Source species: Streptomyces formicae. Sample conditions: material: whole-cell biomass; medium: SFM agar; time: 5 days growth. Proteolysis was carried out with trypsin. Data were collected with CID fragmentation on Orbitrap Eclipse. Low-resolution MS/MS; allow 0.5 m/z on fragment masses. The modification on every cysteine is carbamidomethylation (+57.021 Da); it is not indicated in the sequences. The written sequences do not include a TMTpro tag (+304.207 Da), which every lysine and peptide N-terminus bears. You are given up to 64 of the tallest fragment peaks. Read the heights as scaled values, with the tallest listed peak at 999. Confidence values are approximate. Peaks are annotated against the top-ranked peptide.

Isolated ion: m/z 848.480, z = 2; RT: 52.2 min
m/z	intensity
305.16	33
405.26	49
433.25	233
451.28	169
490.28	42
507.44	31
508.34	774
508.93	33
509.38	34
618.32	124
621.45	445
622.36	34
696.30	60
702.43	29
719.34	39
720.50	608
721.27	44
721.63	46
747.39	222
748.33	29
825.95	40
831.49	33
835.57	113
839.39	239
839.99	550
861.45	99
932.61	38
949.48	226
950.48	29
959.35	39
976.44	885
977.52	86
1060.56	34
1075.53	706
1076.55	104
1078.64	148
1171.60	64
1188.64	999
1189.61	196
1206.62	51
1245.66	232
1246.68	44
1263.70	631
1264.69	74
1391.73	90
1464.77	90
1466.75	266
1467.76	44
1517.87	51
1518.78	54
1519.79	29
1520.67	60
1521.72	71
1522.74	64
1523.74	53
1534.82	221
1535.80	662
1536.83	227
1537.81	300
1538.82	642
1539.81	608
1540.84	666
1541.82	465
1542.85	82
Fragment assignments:
- 451.28: y1+ +K
- 508.34: y2+ +G
- 621.45: y3+ +I
- 720.50: y4+ +V
- 835.57: y5+ +D
- 949.48: y6+ +N
- 1078.64: y7+ +E
- 1206.62: y8+ +Q
- 1263.70: y9+ +G
- 433.25: b1+ +Q
- 618.32: b3+ +GQ
- 747.39: b4+ +E
- 861.45: b5+ +N
- 976.44: b6+ +D
- 1075.53: b7+ +V
- 1188.64: b8+ +I
- 1245.66: b9+ +G
- 702.43: y4-H2O+
- 932.61: y6-NH3+
- 1060.56: y7-H2O+
- 959.35: b6-NH3+
- 1171.60: b8-NH3+
- 405.26: a1+
- 719.34: a4+
- 839.39: precursor-H2O++
- 622.36: y3+ isotope
- 748.33: b4+ isotope
- 950.48: y6+ isotope
- 977.52: b6+ isotope
- 1076.55: b7+ isotope
- 1264.69: y9+ isotope
Sequences that fit:
1) QGQENDVIGK (confident)
PTMs: only the fixed ones; Chemical formula: C60[13C]14H124N16[15N]4O24; Theoretical neutral mass: 1694.9448 Da; Backbone bonds with an ion: 9 of 9; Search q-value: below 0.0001; Observed mass: 1694.945 Da; Order taken from the database: none